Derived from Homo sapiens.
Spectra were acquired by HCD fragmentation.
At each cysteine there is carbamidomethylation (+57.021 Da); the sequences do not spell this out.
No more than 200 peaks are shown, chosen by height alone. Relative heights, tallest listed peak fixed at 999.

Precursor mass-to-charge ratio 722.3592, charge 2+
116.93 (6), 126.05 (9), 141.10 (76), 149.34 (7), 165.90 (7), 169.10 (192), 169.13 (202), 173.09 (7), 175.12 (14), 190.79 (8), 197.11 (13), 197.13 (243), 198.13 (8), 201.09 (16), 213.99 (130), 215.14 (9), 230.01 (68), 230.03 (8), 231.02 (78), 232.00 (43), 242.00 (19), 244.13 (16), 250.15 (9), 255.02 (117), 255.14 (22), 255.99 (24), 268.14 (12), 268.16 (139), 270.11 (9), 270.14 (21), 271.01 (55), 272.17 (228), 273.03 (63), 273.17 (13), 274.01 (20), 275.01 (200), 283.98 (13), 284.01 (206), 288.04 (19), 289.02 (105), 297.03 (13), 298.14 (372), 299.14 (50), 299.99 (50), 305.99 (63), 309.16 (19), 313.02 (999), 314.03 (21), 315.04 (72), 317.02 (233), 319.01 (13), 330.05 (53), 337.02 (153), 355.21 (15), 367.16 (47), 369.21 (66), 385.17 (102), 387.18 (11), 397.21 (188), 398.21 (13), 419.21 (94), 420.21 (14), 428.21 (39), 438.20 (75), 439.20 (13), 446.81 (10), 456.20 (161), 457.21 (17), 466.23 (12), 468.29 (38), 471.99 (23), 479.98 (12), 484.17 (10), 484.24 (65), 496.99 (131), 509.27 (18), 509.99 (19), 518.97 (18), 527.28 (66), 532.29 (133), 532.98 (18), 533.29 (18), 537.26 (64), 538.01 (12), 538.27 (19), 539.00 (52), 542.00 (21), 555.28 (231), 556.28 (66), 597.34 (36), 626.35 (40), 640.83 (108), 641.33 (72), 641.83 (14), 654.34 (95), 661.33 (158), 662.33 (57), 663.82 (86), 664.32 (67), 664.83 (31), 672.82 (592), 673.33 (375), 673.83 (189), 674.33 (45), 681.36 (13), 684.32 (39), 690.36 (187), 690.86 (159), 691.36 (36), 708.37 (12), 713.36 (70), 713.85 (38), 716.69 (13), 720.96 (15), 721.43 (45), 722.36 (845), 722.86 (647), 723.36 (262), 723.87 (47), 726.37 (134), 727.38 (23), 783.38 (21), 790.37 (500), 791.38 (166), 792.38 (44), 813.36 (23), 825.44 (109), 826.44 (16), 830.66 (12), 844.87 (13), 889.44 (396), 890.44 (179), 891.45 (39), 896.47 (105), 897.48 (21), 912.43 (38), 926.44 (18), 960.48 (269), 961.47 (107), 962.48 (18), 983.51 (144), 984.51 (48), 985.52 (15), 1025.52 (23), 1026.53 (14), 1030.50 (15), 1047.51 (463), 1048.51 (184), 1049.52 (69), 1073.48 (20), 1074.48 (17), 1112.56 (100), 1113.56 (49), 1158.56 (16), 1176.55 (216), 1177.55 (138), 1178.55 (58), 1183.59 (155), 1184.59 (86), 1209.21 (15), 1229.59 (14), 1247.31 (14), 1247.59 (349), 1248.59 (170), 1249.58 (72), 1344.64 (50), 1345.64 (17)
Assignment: VPAESAVEELM(ox)PR, very high, 99%
Theoretical neutral mass: 1442.7075 Da
Mass error: -2.5 ppm
Backbone bonds with an ion: 12 of 12
Species: Homo sapiens
Residues the ladder does not order: none
Annotation: 141.10 internal-PA-CO, 169.10 internal-PA, 169.13 a2, 173.09 internal-AE-CO, 175.12 y1, 197.13 b2, 198.13 b2 isotope, 201.09 internal-AE, 250.15 b3-H2O, 255.14 y2-NH3, 268.16 b3, 272.17 y2, 273.17 y2 isotope, 298.14 internal-PAE, 299.14 internal-PAE isotope, 355.21 y3-CH4SO, 369.21 a4, 385.17 internal-PAES, 387.18 internal-ESAV, 397.21 b4, 398.21 b4 isotope, 419.21 y3, 420.21 y3 isotope, 456.20 internal-PAESA, 457.21 internal-PAESA isotope, 466.23 b5-H2O, 468.29 y4-CH4SO, 484.24 b5, 527.28 a6, 532.29 y4, 533.29 y4 isotope, 537.26 b6-H2O, 538.27 b6-H2O isotope, 555.28 b6, 556.28 b6 isotope, 626.35 a7, 640.83 y12-CH4SO^2+, 641.33 y12-CH4SO^2+ isotope, 641.83 y12-CH4SO^2+ 2nd isotope, 654.34 b7, 661.33 y5, 662.33 y5 isotope, 663.82 y12-H2O^2+, 664.32 y12-H2O^2+ isotope, 672.82 y12^2+, 673.33 y12^2+ isotope, 673.83 y12^2+ 2nd isotope, 674.33 y12^2+ 3rd isotope, 690.36 parent-CH4SO^2+, 690.86 parent-CH4SO^2+ isotope, 691.36 parent-CH4SO^2+ 2nd isotope, 713.36 parent-H2O^2+, 713.85 parent-H2O^2+ isotope, 722.36 parent^2+, 722.86 parent^2+ isotope, 723.36 parent^2+ 2nd isotope, 723.87 parent^2+ 3rd isotope, 726.37 y6-CH4SO, 727.38 y6-CH4SO isotope, 783.38 b8, 790.37 y6, 791.38 y6 isotope, 792.38 y6 2nd isotope, 825.44 y7-CH4SO, 826.44 y7-CH4SO isotope, 889.44 y7, 890.44 y7 isotope, 891.45 y7 2nd isotope, 912.43 b9, 960.48 y8, 983.51 y9-CH4SO, 984.51 y9-CH4SO isotope, 985.52 y9-CH4SO 2nd isotope, 1025.52 b10, 1026.53 b10 isotope, 1047.51 y9, 1048.51 y9 isotope, 1049.52 y9 2nd isotope, 1112.56 y10-CH4SO, 1113.56 y10-CH4SO isotope, 1176.55 y10, 1177.55 y10 isotope, 1178.55 y10 2nd isotope, 1183.59 y11-CH4SO, 1184.59 y11-CH4SO isotope, 1247.59 y11, 1248.59 y11 isotope, 1344.64 y12, 1345.64 y12 isotope